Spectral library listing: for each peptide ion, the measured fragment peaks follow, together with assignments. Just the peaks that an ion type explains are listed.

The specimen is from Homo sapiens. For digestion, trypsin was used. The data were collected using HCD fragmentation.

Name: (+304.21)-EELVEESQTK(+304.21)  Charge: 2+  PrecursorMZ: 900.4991
x:305.215; rel:32.36; id:whole tag
x:434.257; rel:52.45; id:b1+
x:451.320; rel:62.76; id:y1+
x:535.306; rel:12.31; id:a2+
x:552.368; rel:37.30; id:y2+
x:563.299; rel:75.19; id:b2+
x:648.390; rel:22.78; id:a3+
x:663.403; rel:17.43; id:y3-NH3+
x:676.383; rel:100.00; id:b3+
x:680.426; rel:15.50; id:y3+
x:767.458; rel:45.01; id:y4+
x:775.452; rel:81.24; id:b4+
x:896.505; rel:25.83; id:y5+
x:904.494; rel:67.23; id:b5+
x:1025.542; rel:46.40; id:y6+
x:1033.538; rel:53.65; id:b6+
x:1120.569; rel:27.58; id:b7+
x:1124.605; rel:22.76; id:y7+
x:1237.696; rel:13.21; id:y8+
x:1248.629; rel:16.66; id:b8+
x:1349.678; rel:18.13; id:b9+
x:1366.733; rel:14.20; id:y9+
Confidence: confident, 99%